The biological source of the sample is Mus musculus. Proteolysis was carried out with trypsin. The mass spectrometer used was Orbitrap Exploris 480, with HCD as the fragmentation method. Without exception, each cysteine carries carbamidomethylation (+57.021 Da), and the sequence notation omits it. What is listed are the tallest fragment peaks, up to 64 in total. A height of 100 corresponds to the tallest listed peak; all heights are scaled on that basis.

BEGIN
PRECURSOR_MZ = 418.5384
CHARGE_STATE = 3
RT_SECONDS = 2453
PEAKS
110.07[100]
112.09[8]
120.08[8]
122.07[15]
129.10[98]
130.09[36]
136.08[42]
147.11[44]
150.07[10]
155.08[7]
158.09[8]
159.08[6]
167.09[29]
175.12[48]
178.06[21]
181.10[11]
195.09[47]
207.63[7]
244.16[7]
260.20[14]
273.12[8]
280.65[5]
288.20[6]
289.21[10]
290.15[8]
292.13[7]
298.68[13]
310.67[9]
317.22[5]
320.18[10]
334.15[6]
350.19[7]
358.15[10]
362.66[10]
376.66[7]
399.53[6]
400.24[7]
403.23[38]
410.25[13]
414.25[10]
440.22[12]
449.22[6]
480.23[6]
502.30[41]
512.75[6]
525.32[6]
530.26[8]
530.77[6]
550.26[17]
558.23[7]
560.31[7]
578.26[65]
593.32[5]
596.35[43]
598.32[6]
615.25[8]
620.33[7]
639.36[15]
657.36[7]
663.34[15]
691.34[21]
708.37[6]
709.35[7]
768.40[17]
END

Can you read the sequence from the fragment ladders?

For precursor m/z 418.5384 and charge 3+: neutral mass 1252.593 Da.

Here is the y series, read from the C-terminus and starting from water plus a proton (19.018):
y1 175.12: +156.10 = R
y2 290.15: +115.03 = D
y3 403.23: +113.08 = L/I
y4 502.30: +99.07 = V
y5 639.36: +137.06 = H
y6 768.40: +129.04 = E
Delta mass, final y ion to intact peptide (MH+): 485.20 = unidentified residues

b series, N-terminal end first, starting from the mass of a proton (1.007):
b2 195.09: +194.08 = a gap (could be G + H, in either order)
b3 358.15: +163.06 = Y
b5 615.25: +257.10 = a gap (could be A + W, or C(+57.02) + P, or E + Q, in either order)

Between the cleavages of b 358.15 and y 768.40, by the precursor mass: 128.06 = Q

Reading, N- to C-terminus: <194.08>YQEHVLDR (unresolved stretches are given as masses). Read L as L or I.

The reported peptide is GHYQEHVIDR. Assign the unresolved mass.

Gap 194.08 -> GH (194.080)
Peptide mass: 1252.595 Da (calculated).

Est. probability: 99%
Ions assigned: 110.07: imm(H); 112.09: imm(R-NH3); 136.08: imm(Y); 158.09: y(1)-NH3; 167.09: a(2); 175.12: y(1); 195.09: b(2); 273.12: y(2)-NH3; 290.15: y(2); 292.13: int YQ; 320.18: y(5)++; 358.15: b(3); 376.66: b(6)++; 399.53: y(9)+++; 403.23: y(3); 440.22: y(7)-NH3++; 502.30: y(4); 530.26: y(8)++; 558.23: int HYQE; 615.25: b(5); 639.36: y(5); 768.40: y(6)